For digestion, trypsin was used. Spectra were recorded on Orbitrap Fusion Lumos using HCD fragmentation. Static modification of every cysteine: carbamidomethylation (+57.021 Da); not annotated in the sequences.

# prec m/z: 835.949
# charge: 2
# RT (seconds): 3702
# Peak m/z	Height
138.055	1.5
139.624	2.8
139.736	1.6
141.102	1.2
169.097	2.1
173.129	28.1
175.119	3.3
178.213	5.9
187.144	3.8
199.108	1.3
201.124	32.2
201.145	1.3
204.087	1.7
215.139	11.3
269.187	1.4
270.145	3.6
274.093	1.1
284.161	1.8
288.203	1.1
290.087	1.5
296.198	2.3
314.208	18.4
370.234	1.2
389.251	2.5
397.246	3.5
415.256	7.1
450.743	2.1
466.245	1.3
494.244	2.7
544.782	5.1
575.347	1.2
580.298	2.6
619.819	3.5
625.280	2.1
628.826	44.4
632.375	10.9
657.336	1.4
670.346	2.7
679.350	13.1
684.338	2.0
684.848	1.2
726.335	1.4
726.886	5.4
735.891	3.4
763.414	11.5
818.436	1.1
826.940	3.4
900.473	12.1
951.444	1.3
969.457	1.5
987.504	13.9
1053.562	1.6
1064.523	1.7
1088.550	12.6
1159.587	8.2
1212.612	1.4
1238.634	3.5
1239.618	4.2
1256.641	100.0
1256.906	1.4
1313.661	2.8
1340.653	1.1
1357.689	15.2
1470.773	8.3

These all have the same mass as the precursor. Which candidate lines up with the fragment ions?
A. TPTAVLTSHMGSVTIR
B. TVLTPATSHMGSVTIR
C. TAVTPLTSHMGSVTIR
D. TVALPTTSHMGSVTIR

It's B: TVLTPATSHMGSVTIR. Per candidate, the matched b and y ions number 12 for A, 22 for B, 11 for C and 14 for D.

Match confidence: secure, 99%
What each peak is:
* 141.10 = internal PA-CO
* 169.10 = internal PA
* 173.13 = a2
* 175.12 = y1
* 187.14 = internal LT-CO
* 199.11 = internal TP
* 201.12 = b2
* 215.14 = internal LT
* 270.15 = internal TPA
* 288.20 = y2
* 296.20 = b3-H2O
* 314.21 = b3
* 389.25 = y3
* 397.25 = b4-H2O
* 415.26 = b4
* 450.74 = y8 2+
* 544.78 = y10 2+
* 575.35 = y5
* 580.30 = y11 2+
* 619.82 = y12-H2O 2+
* 625.28 = internal PATSHM
* 628.83 = y12 2+
* 632.38 = y6
* 670.35 = y13-H2O 2+
* 679.35 = y13 2+
* 726.89 = y14-H2O 2+
* 735.89 = y14 2+
* 763.41 = y7
* 826.94 = p-H2O 2+
* 900.47 = y8
* 987.50 = y9
* 1088.55 = y10
* 1159.59 = y11
* 1238.63 = y12-H2O
* 1239.62 = y12-NH3
* 1256.64 = y12
* 1340.65 = y13-NH3
* 1357.69 = y13
* 1470.77 = y14